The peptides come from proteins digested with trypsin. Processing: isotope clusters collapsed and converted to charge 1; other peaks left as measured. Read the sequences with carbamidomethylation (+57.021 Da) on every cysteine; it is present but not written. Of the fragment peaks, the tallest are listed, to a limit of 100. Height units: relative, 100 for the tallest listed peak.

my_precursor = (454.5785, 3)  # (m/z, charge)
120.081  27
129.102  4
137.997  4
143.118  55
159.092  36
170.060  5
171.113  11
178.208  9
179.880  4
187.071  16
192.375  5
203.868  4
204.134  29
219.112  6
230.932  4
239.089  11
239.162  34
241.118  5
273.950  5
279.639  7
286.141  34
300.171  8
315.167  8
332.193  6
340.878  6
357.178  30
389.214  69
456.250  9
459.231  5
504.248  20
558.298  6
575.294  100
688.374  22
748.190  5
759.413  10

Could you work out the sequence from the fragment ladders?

Precursor m/z 454.5785, charge 3+, neutral mass 1360.714 Da.

y series, read from the C-terminus, starting from water plus a proton (19.018):
y2 204.134: +185.116 = a gap that may be G + K (this step gives no order)
y3 332.193: +128.059 = Q
y4 389.214: +57.021 = G
y5 575.294: +186.080 = W
y6 688.374: +113.080 = L/I
y7 759.413: +71.039 = A
From the last y ion to the intact peptide (MH+): 602.31 = an open gap

For the b series, read from the N-terminus and start from a proton (1.007):
b2 171.113: +170.106 = a gap that may be A + V, or G + L/I (this step gives no order)
b3 286.141: +115.028 = D
b4 357.178: +71.037 = A
b5 456.250: +99.072 = V

The complement of y 759.413 lies 147.07 from b 456.250: F

Putting the steps together: (170.106 Da)DAVFALWGQ(185.116 Da). This is not a full sequence. L is written for L/I.

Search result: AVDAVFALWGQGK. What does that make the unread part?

170.106 = AV (calculated 170.106)
185.116 = GK (calculated 185.116)
The whole peptide comes to 1360.714 Da, against 1360.714 measured.

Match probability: 0.99
Peak annotations: 575.294 (y5), 389.214 (y4), 143.118 (a2), 159.092 (imm. W), 286.141 (b3), 357.178 (b4), 204.134 (y2), 120.081 (imm. F), 688.374 (y6), 187.071 (internal DA), 171.113 (b2), 759.413 (y7), 456.250 (b5), 300.171 (internal LW), 315.167 (y3-NH3), 279.639 (y5-NH3^2+), 219.112 (internal FA), 332.193 (y3), 129.102 (y1-H2O)